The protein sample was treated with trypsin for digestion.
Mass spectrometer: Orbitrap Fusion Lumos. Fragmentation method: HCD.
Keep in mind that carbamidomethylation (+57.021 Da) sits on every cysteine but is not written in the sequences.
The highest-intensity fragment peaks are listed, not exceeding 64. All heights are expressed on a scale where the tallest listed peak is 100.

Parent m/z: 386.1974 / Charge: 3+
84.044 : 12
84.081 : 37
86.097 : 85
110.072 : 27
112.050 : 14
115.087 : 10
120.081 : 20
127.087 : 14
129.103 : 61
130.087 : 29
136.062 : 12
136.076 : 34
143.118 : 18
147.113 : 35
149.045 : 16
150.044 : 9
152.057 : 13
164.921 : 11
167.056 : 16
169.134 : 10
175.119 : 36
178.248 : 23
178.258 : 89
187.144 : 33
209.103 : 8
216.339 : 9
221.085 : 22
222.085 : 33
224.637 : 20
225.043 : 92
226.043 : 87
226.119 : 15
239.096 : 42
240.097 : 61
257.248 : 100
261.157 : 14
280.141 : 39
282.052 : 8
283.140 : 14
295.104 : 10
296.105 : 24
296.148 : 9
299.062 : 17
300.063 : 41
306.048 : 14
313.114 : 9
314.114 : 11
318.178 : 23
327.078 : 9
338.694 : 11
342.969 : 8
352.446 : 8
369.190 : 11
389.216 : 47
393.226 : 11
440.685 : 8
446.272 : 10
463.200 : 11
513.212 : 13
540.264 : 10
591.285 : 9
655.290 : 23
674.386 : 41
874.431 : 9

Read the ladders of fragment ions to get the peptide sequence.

In neutral form, the 3+ precursor at m/z 386.1974 has a mass of 1155.570 Da.

Here is the y series, read from the C-terminus and starting from water plus a proton (19.018):
y1 147.113: +128.095 = K
y2 261.157: +114.044 = N
y3 318.178: +57.021 = G
y4 389.216: +71.038 = A
From the last y ion to the whole peptide (MH+): 767.36 = a stretch of undetermined residues

Starting from a proton (1.007), the b series reads from the N-terminus:
b? 280.141: +279.134 = a stretch of undetermined residues
b? 393.226: +113.085 = L/I
b? 540.264: +147.038 = M(+15.99)
b? 655.290: +115.026 = D

Given the precursor mass, the b ion at 655.290 and the y ion at 389.216 break bonds that are 113.08 apart: L/I

Putting the steps together: [279.134 Da]LM[+15.9949]DLAGNK. This is not a full sequence. Any L could be I.

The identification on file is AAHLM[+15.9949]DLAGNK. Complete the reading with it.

AAH accounts for the 279.134 gap (calc. 279.133).
Its calculated mass is 1155.571 Da, and the precursor gives 1155.570.

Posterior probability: 99%
Annotation: 86.097 (imm(L/I)); 129.103 (y1-H2O); 389.216 (y4); 280.141 (b3); 84.081 (imm(K-NH3)); 147.113 (y1); 130.087 (y1-NH3); 110.072 (imm(H)); 655.290 (b6); 318.178 (y3); 261.157 (y2); 513.212 (HLM[+15.9949]D internal); 393.226 (b4); 115.087 (a2); 540.264 (b5)